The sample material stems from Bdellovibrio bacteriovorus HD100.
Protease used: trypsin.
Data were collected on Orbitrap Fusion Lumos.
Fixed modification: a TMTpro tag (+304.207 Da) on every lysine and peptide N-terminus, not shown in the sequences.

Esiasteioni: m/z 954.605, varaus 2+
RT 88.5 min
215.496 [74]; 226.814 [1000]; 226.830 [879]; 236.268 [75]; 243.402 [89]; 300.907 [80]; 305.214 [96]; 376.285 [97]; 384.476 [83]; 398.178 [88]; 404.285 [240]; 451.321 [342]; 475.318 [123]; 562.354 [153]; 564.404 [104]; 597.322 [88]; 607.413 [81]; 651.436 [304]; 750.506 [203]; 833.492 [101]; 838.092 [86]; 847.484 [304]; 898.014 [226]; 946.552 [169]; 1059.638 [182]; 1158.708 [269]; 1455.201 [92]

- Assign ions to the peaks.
  305.214  whole tag
376.285  a1
404.285  b1
451.321  y1
475.318  b2
562.354  b3
564.404  y2
651.436  y3
750.506  y4
847.484  b6
946.552  b7
1059.638  b8
1158.708  b9

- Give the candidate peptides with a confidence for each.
  VASIGDVIVVSIK (confidence 99%)

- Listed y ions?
  y1, y2, y3 and y4.